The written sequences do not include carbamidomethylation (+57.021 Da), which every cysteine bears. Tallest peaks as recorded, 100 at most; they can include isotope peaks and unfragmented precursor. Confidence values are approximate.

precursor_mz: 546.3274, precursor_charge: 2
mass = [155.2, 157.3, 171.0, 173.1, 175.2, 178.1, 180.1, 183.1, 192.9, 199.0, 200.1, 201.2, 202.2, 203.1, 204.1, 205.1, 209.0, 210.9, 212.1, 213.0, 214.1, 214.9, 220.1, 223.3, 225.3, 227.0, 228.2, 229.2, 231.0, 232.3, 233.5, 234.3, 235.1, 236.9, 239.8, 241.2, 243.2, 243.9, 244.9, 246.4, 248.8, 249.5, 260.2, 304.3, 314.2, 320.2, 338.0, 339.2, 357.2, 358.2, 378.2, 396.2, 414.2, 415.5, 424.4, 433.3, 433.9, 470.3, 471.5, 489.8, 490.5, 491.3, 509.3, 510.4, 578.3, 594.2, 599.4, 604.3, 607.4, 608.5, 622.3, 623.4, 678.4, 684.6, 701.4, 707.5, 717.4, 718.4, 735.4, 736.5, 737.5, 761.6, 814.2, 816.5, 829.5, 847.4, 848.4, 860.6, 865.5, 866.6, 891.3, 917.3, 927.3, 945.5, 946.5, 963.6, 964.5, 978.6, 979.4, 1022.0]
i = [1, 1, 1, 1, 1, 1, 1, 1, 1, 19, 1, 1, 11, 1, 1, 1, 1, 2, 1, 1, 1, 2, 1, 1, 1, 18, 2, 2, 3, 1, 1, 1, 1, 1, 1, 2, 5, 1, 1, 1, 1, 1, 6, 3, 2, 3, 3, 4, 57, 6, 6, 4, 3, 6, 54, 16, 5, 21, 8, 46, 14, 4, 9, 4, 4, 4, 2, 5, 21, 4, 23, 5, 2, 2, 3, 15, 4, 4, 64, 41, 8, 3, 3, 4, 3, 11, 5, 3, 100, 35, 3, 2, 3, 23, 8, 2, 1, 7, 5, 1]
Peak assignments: 865.5 y7, 735.4 b6, 357.2 y3, 424.4 y7-H2O^2, 489.8 y8^2, 866.6 y7 isotope, 622.3 b5, 945.5 b8, 470.3 y4, 607.4 y5, 199.0 a2, 433.3 y7^2, 847.4 y7-H2O, 471.5 y4 isotope, 946.5 b8 isotope, 978.6 y8, 358.2 y3 isotope, 260.2 y2, 243.2 y2-NH3, 623.4 b5 isotope, 979.4 y8 isotope, 604.3 b5-H2O, 608.5 y5 isotope, 718.4 y6-H2O, 717.4 b6-H2O, 304.3 y5^2
What it could be:
* LLEEHLPLK - 0.99
PTMs: none; Error: +1.5 ppm; Explained intensity: 70%; Cleavages seen: 7 of 8; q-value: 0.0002

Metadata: The biological source of the sample is Bacillus subtilis subsp. subtilis str. 168. Recorded for this sample: strain: 168; material: cells; medium: LB; extract: anti-FLAG affinity pull-down, in-gel tryptic digest. The protease here was trypsin. Instrument = Q Exactive Plus. Fragment masses are of low resolution, good to about 0.5 m/z.